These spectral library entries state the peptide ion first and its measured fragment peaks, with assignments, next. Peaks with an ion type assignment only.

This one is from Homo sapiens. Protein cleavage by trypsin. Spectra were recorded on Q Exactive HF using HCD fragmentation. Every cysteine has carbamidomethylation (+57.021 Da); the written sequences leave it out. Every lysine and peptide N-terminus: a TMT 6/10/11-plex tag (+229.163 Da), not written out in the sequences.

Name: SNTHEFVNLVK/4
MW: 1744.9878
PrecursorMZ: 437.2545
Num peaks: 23
110.072 44 imm H
120.081 14 imm F
230.170 20 cleaved tag
249.123 3 internal EF-28
277.118 3 internal EF
326.174 6 b4-18(2+)
335.179 38 b4(2+)
359.249 4 y1-17
376.276 96 y1
399.701 100 b5(2+)
431.245 7 b2
464.230 3 b6-18(2+)
473.235 40 b6(2+)
475.344 26 y2
504.298 7 a3
514.283 5 b3-18
522.769 6 b7(2+)
532.293 30 b3
579.791 5 b8(2+)
641.357 4 a4
669.352 12 b4
770.399 2 a5
798.394 8 b5
Estimated confidence: 99%